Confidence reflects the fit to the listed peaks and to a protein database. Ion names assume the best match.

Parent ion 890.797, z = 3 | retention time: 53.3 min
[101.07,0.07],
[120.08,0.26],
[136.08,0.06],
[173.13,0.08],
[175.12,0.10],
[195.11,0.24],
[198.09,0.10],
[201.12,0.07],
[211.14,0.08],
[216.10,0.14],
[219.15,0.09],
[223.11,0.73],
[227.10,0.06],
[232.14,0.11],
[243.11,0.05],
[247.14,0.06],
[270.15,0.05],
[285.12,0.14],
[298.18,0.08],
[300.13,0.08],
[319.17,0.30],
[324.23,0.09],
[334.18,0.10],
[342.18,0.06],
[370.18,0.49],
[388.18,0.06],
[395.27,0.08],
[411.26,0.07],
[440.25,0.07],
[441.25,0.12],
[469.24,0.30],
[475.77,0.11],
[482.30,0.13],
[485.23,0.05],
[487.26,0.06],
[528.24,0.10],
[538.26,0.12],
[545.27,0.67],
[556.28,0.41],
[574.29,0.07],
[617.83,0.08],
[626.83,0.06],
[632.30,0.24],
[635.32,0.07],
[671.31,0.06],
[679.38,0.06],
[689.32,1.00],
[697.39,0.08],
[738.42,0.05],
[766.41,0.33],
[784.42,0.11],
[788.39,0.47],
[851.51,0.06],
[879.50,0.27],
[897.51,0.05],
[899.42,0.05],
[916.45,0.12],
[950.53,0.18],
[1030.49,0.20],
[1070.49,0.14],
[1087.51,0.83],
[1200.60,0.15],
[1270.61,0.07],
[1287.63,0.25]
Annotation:
mz,ion
101.07,Q immonium
120.08,F immonium
173.13,SL-CO internal
175.12,y1
201.12,SL internal
211.14,PL internal
216.10,y4-NH3²⁺
219.15,FV-CO internal
223.11,b2-H2O
227.10,PE internal
232.14,y2
243.11,NQ internal
247.14,FV internal
298.18,SPL internal
300.13,GNQ internal
319.17,y3
324.23,PLL internal
334.18,FVS internal
342.18,NQV internal
370.18,b3-H2O
388.18,b3
395.27,PLLA internal
411.26,SPLL internal
469.24,b4-H2O
482.30,PLLAS internal
487.26,b4
528.24,y5-NH3
545.27,y5
556.28,b5-H2O
574.29,b5
632.30,y6
635.32,y13-H2O²⁺
671.31,y7-H2O
689.32,y7
766.41,b7-H2O
784.42,b7
788.39,y8
879.50,b8-H2O
897.51,b8
899.42,y9-NH3
916.45,y9
950.53,b9-H2O
1030.49,y10
1070.49,y11-NH3
1087.51,y11
1200.60,y12
1270.61,y13-NH3
1287.63,y13
Match: [Acetyl]-TPFVSPLLASQSLSIGNQVGSPESGR (confident, 99%)
Chemical formula: C116H188N32O40
Theoretical neutral mass: 2669.3661 Da
Explained intensity: 87%
Cleavages seen: 17 of 25
Protein match: Acrosin-binding protein (ACRBP, Q8NEB7)
Position in protein: 402-427
Organism: Homo sapiens
Neutral mass: 2669.369 Da
Order not shown by the fragments: T1-F3, P6-L7, A9-L13, P22-E23

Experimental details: The sample derives from Homo sapiens. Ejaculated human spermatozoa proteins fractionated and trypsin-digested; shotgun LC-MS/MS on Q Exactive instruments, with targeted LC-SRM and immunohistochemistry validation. Sample conditions: material: ejaculated spermatozoa. Digest: trypsin. Acquired with HCD fragmentation.